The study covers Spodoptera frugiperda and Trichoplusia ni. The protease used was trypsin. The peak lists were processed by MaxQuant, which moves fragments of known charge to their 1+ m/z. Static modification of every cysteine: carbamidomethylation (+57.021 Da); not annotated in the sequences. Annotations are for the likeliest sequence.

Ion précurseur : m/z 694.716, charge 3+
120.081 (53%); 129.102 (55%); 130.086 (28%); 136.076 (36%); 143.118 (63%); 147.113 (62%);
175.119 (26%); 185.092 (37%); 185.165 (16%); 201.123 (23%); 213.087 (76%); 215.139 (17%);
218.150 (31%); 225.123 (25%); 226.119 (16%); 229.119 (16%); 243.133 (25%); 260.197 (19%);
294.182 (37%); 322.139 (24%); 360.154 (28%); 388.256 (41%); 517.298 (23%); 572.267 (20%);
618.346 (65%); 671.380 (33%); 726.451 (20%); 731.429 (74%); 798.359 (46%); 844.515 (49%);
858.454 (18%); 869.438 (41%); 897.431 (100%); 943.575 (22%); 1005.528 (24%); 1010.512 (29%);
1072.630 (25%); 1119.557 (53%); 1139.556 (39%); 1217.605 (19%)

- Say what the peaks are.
  b8 (897.431) | b2 (213.087) | y7 (731.429) | y6 (618.346) | y1 (147.113) | y1-H2O (129.102) | y8 (844.515) | b7 (798.359) | y4 (388.256) | a8 (869.438) | b10 (1139.556) | a2 (185.092) | y2 (218.150) | b9 (1010.512) | y1-NH3 (130.086) | y10 (1072.630) | int(IE) (243.133) | int(IE-H2O) (225.123) | y2-NH3 (201.123) | y5 (517.298) | y9 (943.575) | int(LT) (215.139) | int(EV) (229.119)

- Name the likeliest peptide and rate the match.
  DPIKDDNVIEVLLTEGLAK (0.99)

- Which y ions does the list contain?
  y1, y2, y4, y5, y6, y7, y8, y9 and y10.